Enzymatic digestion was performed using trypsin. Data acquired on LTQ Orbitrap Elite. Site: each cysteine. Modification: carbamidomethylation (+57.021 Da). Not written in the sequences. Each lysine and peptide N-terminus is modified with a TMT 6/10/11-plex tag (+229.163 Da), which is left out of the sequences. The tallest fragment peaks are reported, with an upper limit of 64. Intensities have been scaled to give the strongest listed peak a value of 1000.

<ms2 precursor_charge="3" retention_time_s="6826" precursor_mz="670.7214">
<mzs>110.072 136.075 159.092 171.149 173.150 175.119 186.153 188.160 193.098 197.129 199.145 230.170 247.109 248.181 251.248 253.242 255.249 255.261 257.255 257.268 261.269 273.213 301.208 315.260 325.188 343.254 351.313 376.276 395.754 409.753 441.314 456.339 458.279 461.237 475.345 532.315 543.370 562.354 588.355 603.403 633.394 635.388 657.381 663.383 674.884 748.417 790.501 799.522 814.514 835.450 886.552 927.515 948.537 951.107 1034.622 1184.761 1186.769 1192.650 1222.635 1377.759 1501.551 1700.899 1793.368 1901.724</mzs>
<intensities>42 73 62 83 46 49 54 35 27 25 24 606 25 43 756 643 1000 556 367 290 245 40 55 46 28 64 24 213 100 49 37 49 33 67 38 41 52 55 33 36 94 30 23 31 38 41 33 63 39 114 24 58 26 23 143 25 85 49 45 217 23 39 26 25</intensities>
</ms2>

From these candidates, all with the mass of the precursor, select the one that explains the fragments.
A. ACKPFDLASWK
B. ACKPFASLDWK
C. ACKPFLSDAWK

C, i.e. ACKPFLSDAWK. Ion matches (b and y): 8 for A, 8 for B and 13 for C.

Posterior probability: 0.99
Ions assigned: tag ion (230.170), b(8) (1377.759), y(1) (376.276), y(5) (835.450), y(3) (633.394), b(2) (461.237), Imm-W (159.092), b(1) (301.208), y(2) (562.354), y(8) (1192.650), b(3)^2 (409.753), y(4) (748.417), a(1) (273.213), a(3) (790.501), b(6)^2 (588.355), b(4)^2 (458.279), y(6) (948.537)